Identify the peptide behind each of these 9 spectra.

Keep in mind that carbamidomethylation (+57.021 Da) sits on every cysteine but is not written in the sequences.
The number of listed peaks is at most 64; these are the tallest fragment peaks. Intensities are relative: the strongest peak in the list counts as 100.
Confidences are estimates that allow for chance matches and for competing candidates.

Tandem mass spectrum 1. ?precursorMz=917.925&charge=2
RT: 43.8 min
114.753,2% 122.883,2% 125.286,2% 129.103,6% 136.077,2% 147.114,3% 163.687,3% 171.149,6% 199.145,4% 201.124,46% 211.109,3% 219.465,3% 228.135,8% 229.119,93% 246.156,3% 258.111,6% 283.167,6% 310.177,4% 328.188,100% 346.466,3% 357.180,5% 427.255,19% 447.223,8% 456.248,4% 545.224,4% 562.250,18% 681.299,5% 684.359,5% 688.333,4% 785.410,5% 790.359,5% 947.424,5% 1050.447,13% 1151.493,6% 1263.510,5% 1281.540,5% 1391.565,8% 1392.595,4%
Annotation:
447.223 → y4+
562.250 → y5+ +D
790.359 → y7+ +DI
1050.447 → y9+ +ME
1151.493 → y10+ +T
229.119 → b2+ +DI
328.188 → b3+ +V
427.255 → b4+ +V
684.359 → b6+ +QE
785.410 → b7+ +T
545.224 → y5-NH3+
1263.510 → y11-NH3+
1391.565 → y12-NH3+
211.109 → b2-H2O+
310.177 → b3-H2O+
201.124 → a2+
171.149 → VV-CO internal
199.145 → VV internal
228.135 → VQ internal
258.111 → QE internal
357.180 → VQE internal
456.248 → VVQE internal
Matches:
#1 DIVVQETMEDIDKNAD (confidence 0.99)

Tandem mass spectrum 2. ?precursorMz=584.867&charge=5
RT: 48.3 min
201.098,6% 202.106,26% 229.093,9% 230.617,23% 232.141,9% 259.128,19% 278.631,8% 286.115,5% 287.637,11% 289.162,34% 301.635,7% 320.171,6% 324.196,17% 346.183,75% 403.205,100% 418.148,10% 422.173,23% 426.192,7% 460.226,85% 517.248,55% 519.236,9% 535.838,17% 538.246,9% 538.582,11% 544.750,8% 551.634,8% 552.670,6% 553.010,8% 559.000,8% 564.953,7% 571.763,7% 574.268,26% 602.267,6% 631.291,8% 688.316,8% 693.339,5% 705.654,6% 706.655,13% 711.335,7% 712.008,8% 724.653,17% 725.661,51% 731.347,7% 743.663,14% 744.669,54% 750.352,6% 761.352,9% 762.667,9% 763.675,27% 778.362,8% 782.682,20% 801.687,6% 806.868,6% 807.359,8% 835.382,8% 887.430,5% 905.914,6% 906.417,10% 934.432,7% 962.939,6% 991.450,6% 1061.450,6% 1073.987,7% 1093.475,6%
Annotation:
232.141 → y2+ +GR
289.162 → y3+ +G
346.183 → y4+ +G
403.205 → y5+ +G
202.106 → y5++
460.226 → y6+ +G
230.617 → y6++
778.362 → y9+ +NFG
517.248 → b5+
259.128 → b5++
631.291 → b6+ +N
688.316 → b7+ +G
229.093 → NGG internal
286.115 → NGGG internal
Matches:
#1 (ac)-GGGRFNGGGGGGGGGRFHNSSGGRNFGGGGGGR (confidence 0.90)

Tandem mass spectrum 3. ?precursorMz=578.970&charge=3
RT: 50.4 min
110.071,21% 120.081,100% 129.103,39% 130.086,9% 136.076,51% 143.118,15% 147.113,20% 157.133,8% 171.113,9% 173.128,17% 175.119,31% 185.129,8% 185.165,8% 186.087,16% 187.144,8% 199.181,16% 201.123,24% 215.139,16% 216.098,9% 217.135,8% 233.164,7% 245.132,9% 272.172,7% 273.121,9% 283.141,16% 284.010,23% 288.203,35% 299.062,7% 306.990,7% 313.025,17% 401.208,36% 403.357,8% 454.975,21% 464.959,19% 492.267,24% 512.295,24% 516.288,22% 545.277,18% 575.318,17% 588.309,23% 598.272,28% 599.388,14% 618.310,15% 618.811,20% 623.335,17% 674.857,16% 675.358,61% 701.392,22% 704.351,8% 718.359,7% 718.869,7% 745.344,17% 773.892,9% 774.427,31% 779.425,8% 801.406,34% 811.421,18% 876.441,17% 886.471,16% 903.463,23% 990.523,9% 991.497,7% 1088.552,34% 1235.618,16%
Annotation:
175.119 → y1+ +R
288.203 → y2+ +L
512.295 → y4+ +SH
675.358 → y5+ +Y
774.427 → y6+ +V
903.463 → y7+ +E
1088.552 → y9+ +GQ
1235.618 → y10+ +F
618.310 → y10++
674.857 → y11++ +L
171.113 → b2+ +IG
773.892 → y13-NH3++
143.118 → a2+
173.128 → SL-CO internal
186.087 → GQ internal
201.123 → SL internal
216.098 → QS internal
273.121 → GQS internal
110.071 → immonium H
120.081 → immonium F
136.076 → immonium Y
618.811 → y10++ 13C
Matches:
#1 IGQSLFGQEVYSHLR picked at isotope +1 (confidence 0.90)

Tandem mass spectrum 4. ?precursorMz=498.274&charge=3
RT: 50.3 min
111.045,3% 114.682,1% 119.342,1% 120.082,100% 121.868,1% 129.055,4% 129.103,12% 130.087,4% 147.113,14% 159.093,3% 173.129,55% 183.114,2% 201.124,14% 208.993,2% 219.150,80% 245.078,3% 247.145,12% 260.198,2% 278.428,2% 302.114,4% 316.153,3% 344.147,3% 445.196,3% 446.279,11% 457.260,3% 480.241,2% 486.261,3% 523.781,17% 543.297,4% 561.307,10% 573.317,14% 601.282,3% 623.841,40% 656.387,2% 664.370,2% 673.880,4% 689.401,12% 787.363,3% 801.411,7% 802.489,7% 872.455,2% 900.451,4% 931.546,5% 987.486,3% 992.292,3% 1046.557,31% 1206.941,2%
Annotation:
147.113 → y1+ +K
260.198 → y2+ +I
446.279 → y3+ +W
561.307 → y4+ +D
689.401 → y5+ +K
802.489 → y6+ +L
1046.557 → y8+ +DE
523.781 → y8++
573.317 → y9++ +V
623.841 → y10++ +T
247.145 → b2+ +FV
129.103 → y1-H2O+
130.087 → y1-NH3+
543.297 → y4-H2O+
457.260 → y7-H2O++
664.370 → y11-H2O++
219.150 → a2+
173.129 → VT-CO internal
183.114 → VT-H2O internal
201.124 → VT internal
245.078 → DE internal
302.114 → DW internal
316.153 → TVD internal
344.147 → VDE internal
445.196 → TVDE internal
486.261 → DELK internal
120.082 → immonium F
159.093 → immonium W
Matches:
#1 FVTVDELKDWIK (confidence 0.99)

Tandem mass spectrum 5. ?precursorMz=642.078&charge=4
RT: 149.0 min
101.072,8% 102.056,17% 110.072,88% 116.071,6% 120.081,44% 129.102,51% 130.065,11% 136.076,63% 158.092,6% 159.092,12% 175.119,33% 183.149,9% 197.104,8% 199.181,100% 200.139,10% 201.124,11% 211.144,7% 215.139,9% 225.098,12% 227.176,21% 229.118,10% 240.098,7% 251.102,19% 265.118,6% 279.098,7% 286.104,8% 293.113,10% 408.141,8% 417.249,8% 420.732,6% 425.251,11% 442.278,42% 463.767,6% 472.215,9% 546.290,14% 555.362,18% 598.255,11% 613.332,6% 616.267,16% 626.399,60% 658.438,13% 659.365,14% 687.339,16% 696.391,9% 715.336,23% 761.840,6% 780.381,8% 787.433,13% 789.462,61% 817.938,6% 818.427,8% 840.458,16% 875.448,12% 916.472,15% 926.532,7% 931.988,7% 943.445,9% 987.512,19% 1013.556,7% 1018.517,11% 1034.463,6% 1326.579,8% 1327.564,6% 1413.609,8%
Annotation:
175.119 → y1+ +R
442.278 → y4+ +PLG
555.362 → y5+ +L
626.399 → y6+ +A
789.462 → y7+ +Y
463.767 → y8++ +H
1013.556 → y9+ +S
1018.517 → y16++
780.381 → y19+++ +DST
227.176 → b2+ +LI
158.092 → y1-NH3+
425.251 → y4-NH3+
199.181 → a2+
183.149 → LP-CO internal
197.104 → SH-CO internal
201.124 → ID-CO internal
211.144 → LP internal
225.098 → SH internal
229.118 → ID internal
265.118 → YE-CO internal
293.113 → YE internal
101.072 → immonium Q
102.056 → immonium E
110.072 → immonium H
136.076 → immonium Y
159.092 → immonium W
Matches:
#1 LIDSTPYRQWYESHYALPLGR (confidence 0.90)

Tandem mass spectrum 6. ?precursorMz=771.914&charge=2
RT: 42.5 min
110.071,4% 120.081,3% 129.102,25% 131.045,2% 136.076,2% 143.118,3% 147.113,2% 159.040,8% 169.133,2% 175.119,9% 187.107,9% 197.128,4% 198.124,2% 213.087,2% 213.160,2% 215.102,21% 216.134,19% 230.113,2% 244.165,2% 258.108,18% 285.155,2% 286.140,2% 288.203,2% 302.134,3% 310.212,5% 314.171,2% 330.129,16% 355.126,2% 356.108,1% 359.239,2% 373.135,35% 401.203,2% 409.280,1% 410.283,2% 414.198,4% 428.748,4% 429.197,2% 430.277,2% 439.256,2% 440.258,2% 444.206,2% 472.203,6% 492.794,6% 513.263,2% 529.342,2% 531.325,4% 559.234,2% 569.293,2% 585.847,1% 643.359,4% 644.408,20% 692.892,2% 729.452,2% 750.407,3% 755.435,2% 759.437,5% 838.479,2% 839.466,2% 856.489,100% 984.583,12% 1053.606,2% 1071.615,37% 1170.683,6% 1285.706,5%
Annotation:
175.119 → y1+ +R
288.203 → y2+ +L
359.239 → y3+ +A
430.277 → y4+ +A
531.325 → y5+ +T
644.408 → y6+ +L
759.437 → y7+ +D
856.489 → y8+ +P
428.748 → y8++
984.583 → y9+ +K
492.794 → y9++
1071.615 → y10+ +S
1170.683 → y11+ +V
585.847 → y11++
1285.706 → y12+ +D
643.359 → y12++
692.892 → y13++ +V
159.040 → b1+ +(carb)-D
258.108 → b2+ +V
373.135 → b3+ +D
472.203 → b4+ +V
559.234 → b5+ +S
838.479 → y8-H2O+
839.466 → y8-NH3+
1053.606 → y10-H2O+
355.126 → b3-H2O+
131.045 → a1+
230.113 → a2+
444.206 → a4+
187.107 → VS internal
198.124 → SK-H2O internal
213.087 → PD internal
215.102 → VD internal
216.134 → SK internal
302.134 → DVS internal
314.171 → VDV internal
401.203 → VDVS internal
569.293 → PDLTAA internal
Matches:
#1 (carb)-DVDVSKPDLTAALR (confidence 0.99)

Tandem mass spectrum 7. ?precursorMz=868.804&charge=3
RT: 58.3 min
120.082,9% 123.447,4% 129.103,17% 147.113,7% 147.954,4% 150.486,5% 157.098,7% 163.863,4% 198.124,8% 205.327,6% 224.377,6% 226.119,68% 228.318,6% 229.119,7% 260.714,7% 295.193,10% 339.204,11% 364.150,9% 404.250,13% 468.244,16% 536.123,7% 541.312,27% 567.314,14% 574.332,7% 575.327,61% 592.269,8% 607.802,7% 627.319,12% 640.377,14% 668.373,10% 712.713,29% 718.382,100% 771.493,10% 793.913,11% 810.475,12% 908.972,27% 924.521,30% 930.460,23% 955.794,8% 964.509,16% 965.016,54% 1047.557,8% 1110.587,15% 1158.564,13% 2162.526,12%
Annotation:
147.113 → y1+ +K
404.250 → y4+ +VSA
541.312 → y5+ +H
640.377 → y6+ +V
810.475 → y8+ +GI
924.521 → y9+ +N
1110.587 → y11+ +DA
793.913 → y15++
964.509 → y18++ +IEV
129.103 → y1-H2O+
339.204 → PQI internal
364.150 → TFD internal
468.244 → PQIE internal
567.314 → PQIEV internal
120.082 → immonium F
Matches:
#1 (ac)-PRGVPQIEVTFDIDANGIVHVSAK (confidence 0.90)

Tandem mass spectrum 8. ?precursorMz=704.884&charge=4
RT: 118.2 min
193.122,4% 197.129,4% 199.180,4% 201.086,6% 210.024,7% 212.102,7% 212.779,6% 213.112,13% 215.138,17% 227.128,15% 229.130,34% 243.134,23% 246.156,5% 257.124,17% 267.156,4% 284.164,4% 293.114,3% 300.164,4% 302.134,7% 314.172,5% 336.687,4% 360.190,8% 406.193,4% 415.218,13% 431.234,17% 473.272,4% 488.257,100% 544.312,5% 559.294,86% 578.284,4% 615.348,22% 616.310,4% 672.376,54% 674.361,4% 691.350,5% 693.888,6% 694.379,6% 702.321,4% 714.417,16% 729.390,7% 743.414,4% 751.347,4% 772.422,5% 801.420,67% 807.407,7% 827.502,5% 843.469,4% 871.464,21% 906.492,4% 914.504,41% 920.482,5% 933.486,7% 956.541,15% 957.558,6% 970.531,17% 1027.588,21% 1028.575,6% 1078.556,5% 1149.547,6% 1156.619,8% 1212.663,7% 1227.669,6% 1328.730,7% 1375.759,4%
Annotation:
246.156 → y2+ +AR
431.234 → y4+ +NA
488.257 → y5+ +G
559.294 → y6+ +A
672.376 → y7+ +L
336.687 → y7++
801.420 → y8+ +E
914.504 → y9+ +L
1027.588 → y10+ +I
1156.619 → y11+ +E
1227.669 → y12+ +A
1328.730 → y13+ +T
257.124 → b4+
616.310 → b7+ +PVY
729.390 → b8+ +L
871.464 → b10+ +AA
970.531 → b11+ +V
1212.663 → b13+ +LE
229.130 → y2-NH3+
300.164 → y3-NH3+
843.469 → a10+
197.129 → PV internal
201.086 → AE internal
215.138 → LT internal
243.134 → LE internal
293.114 → EY internal
302.134 → TAE internal
314.172 → AEI internal
360.190 → PVY internal
415.218 → LTAE internal
473.272 → PVYL internal
544.312 → PVYLA internal
615.348 → PVYLAA internal
Matches:
#1 GAGAPVYLAAVLEYLTAEILELAGNAAR (confidence 0.99)

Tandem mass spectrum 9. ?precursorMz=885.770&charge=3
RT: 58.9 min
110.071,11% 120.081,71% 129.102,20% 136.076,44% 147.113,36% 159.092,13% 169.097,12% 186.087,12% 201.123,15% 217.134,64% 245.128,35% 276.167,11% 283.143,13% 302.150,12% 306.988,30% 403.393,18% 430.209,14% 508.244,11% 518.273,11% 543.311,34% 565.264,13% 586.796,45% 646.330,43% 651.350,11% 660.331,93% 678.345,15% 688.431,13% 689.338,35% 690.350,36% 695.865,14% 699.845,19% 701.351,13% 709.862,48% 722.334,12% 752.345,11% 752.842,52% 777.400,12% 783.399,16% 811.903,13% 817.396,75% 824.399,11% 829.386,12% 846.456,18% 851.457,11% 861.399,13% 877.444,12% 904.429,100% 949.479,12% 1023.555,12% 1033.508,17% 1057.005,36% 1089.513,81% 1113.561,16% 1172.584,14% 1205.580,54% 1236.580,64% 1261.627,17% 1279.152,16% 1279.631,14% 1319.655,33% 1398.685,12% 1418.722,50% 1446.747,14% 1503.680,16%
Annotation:
147.113 → y1+ +K
518.273 → y4+ +NWA
689.338 → y6+ +GN
817.396 → y8+ +GA
904.429 → y9+ +S
1089.513 → y11+ +GQ
1236.580 → y12+ +F
1205.580 → y22++
245.128 → b2+ +PF
302.150 → b3+ +G
430.209 → b4+ +Q
846.456 → b7+ +IFR
1172.584 → b10+ +PDN
586.796 → b10++
1319.655 → b11+ +F
660.331 → b11++
1418.722 → b12+ +V
709.862 → b12++
783.399 → b13++ +F
811.903 → b14++ +G
129.102 → y1-H2O+
201.123 → y2-NH3+
701.351 → b12-NH3++
217.134 → a2+
186.087 → GQ internal
120.081 → immonium F
159.092 → immonium W
Matches:
#1 PFGQIFRPDNFVFGQSGAGNNWAK picked at isotope +1 (confidence 0.90)

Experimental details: Taxon: Homo sapiens. Ions fragmented via HCD.